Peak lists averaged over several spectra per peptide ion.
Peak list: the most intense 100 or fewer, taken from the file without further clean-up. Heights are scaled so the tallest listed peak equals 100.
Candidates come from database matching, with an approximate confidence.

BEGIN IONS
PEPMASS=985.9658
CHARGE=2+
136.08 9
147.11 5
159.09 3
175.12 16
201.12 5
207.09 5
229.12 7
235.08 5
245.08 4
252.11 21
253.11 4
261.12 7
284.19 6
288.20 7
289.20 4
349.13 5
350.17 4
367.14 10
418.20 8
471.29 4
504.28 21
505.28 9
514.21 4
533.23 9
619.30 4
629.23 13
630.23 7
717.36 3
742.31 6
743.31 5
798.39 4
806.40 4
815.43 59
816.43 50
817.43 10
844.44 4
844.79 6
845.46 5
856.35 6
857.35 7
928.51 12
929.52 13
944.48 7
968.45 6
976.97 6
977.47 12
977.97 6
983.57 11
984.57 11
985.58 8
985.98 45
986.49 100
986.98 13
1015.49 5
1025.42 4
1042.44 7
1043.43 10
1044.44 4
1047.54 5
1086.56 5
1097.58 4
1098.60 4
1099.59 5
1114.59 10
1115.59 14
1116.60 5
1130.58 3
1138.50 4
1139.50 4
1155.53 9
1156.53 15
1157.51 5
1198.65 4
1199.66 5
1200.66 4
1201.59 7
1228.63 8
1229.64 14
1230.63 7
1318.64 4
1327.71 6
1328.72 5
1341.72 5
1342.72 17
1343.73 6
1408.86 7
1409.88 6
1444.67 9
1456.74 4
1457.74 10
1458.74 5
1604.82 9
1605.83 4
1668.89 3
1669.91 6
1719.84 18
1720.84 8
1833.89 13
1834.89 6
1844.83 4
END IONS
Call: HNDF(deam)DLNWIPVDSIER
P(correct): 99%
Close rivals: -
Modified residues: deamidation on F4 | Elemental formula: C88H127N23O29 | Calculated mass: 1969.9170 Da | Matched intensity: 46% | Cleavages seen: 12 of 15 | Taxon: Escherichia coli
Fragment assignments:
- y7, 815.43
- y7 M+1, 816.43
- y4, 504.28
- b2, 252.11
- y14, 1719.84
- y1, 175.12
- b9, 1156.53
- y8 M+1, 929.52
- y15, 1833.89
- y8, 928.51
- precursor-NH3++, 977.47
- b8, 1043.43
- y7 M+2, 817.43
- b3, 367.14
- y9, 1114.59
- y13, 1604.82
- y4 M+1, 505.28
- y10, 1228.63
- y14 M+1, 1720.84
- int(DL), 229.12
- b7, 857.35
- precursor-NH3++ M+1, 977.97
- precursor-H2O++, 976.97
- y15 M+1, 1834.89
- y11, 1341.72
- b3-H2O, 349.13
- int(SI), 201.12
- b9 M+1, 1157.51
- y9-NH3 M+2, 1099.59
- b2-NH3, 235.08
- b9-NH3, 1139.50
- b9-H2O, 1138.50
- y13 M+1, 1605.83
- b8-H2O, 1025.42
- y9-NH3, 1097.58
- y9-NH3 M+1, 1098.60
- y7-NH3, 798.39
- y12, 1456.74
- y5, 619.30
- b2 M+1, 253.11
- b8 M+1, 1044.44
- imm W, 159.09

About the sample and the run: Source organism: Escherichia coli. These are HCD spectra.